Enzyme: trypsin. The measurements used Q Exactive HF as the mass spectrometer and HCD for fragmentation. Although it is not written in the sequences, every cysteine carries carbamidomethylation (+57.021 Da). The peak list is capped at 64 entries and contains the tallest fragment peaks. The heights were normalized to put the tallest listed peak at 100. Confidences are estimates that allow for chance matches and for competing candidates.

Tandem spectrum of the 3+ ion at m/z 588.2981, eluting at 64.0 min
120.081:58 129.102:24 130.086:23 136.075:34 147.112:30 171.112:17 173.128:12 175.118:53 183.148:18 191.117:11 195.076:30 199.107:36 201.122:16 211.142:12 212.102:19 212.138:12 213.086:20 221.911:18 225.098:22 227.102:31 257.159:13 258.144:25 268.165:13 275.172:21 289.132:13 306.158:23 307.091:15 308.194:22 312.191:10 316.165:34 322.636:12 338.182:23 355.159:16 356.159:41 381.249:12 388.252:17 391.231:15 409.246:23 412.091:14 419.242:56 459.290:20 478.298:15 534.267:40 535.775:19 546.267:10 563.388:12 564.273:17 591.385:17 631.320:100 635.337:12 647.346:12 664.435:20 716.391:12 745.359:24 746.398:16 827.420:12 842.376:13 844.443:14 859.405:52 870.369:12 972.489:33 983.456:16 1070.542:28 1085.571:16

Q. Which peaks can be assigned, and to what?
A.
* 175.118 = y1
* 195.076 = b2-NH3
* 212.102 = b2
* 289.132 = y2-NH3
* 306.158 = y2
* 316.165 = y5 2+
* 338.182 = int(ISH)
* 419.242 = y3
* 534.267 = y4
* 564.273 = int(PEISH)
* 631.320 = y5
* 745.359 = y6
* 842.376 = y7-NH3
* 859.405 = y7
* 972.489 = y8
* 1085.571 = y9

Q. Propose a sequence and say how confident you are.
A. NPEISHLLNNPDIMR
Assignment confidence: near certain
Alternative assignments: none
Further peaks fit a co-eluting peptide: LGLPPLTPEQQEALQK/3 at m/z 587.99, with y1 147.112, b2 171.112, y2 275.172, b4 381.249, y3 388.252, y4 459.290, b5 478.298, b6 591.385, y6 716.391, y7 844.443, y9 1070.542